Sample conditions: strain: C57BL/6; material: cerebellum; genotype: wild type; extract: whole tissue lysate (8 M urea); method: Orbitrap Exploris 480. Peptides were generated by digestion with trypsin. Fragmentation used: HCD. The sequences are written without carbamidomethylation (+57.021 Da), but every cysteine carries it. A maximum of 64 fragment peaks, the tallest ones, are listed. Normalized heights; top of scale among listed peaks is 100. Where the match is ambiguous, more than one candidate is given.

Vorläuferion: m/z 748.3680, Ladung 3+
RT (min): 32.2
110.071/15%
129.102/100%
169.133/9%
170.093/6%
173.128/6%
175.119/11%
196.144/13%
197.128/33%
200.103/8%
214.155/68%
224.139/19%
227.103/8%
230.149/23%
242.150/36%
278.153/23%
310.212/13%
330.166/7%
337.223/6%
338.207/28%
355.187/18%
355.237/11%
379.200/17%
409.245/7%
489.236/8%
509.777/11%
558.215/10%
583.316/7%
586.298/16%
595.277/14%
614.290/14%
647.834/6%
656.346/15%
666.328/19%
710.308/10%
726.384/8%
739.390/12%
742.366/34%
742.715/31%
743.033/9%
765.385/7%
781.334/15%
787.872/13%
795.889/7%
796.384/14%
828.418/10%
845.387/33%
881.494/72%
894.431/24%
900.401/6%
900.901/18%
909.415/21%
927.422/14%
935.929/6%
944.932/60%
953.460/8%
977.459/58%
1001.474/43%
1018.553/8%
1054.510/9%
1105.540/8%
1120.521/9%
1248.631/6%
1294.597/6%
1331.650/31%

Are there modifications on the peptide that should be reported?
No modifications to list.

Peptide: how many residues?
A total of 20 residues.

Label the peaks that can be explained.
[(278.153, "y2 +KM"), (379.200, "y3 +T"), (595.277, "y5 +SE"), (710.308, "y6 +D"), (781.334, "y7 +A"), (977.459, "y9 +PV"), (489.236, "y9(2+)"), (1331.650, "y12 +PEK"), (666.328, "y12(2+)"), (787.872, "y14(2+) +NE"), (845.387, "y15(2+) +D"), (909.415, "y16(2+) +Q"), (944.932, "y17(2+) +A"), (1001.474, "y18(2+) +I"), (242.150, "b2 +QL"), (355.237, "b3 +I"), (900.401, "y16-18(2+)"), (900.901, "y16-17(2+)"), (935.929, "y17-18(2+)"), (224.139, "b2-18"), (337.223, "b3-18"), (338.207, "b3-17"), (409.245, "b4-17"), (765.385, "b7-18"), (894.431, "b8-18"), (1120.521, "b10-18"), (1248.631, "b11-18"), (214.155, "a2"), (742.366, "p-18(3+)"), (169.133, "int PV-28"), (197.128, "int PV"), (200.103, "int AQ"), (227.103, "int EP"), (230.149, "int TK")]

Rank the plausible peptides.
QLIAQDNEPEKPVADSETKM
Est. probability: 0.99

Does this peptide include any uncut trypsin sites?
The peptide has 1, after K19.